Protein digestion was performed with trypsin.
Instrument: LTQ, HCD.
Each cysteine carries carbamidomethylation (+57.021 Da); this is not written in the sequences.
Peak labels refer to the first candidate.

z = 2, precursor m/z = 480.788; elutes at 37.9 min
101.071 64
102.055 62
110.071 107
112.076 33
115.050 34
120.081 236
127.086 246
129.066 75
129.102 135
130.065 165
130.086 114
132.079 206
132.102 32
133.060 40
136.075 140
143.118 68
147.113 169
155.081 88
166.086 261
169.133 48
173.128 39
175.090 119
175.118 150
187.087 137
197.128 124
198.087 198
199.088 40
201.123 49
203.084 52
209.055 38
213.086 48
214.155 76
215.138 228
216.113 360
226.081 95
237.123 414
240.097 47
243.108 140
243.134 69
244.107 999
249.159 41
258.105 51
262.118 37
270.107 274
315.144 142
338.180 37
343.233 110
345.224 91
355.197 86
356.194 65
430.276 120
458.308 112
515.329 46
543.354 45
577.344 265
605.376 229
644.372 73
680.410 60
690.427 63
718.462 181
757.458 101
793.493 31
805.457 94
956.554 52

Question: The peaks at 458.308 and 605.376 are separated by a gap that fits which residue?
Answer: The gap amounts to 147.068; the matching residue is phenylalanine (F) at residue mass 147.068.

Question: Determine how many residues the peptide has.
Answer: 8 residues in total.

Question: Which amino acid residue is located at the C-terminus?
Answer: Arginine (R).

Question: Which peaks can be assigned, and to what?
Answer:
mz,ion
175.118,y1 +R
345.224,y3 +GI
458.308,y4 +L
605.376,y5 +F
718.462,y6 +L
243.108,b2 +NQ
356.194,b3 +L
226.081,b2-NH3
338.180,b3-H2O
101.071,imm. Q
120.081,imm. F

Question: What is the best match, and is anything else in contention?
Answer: NQLFLGIR - 0.90
Probable second peptide in the scan: LEQIYLHSLPVK (3+, m/z 480.61): y1 147.113, b2 243.134, y3 343.233, y6 680.410, y7 793.493, y8 956.554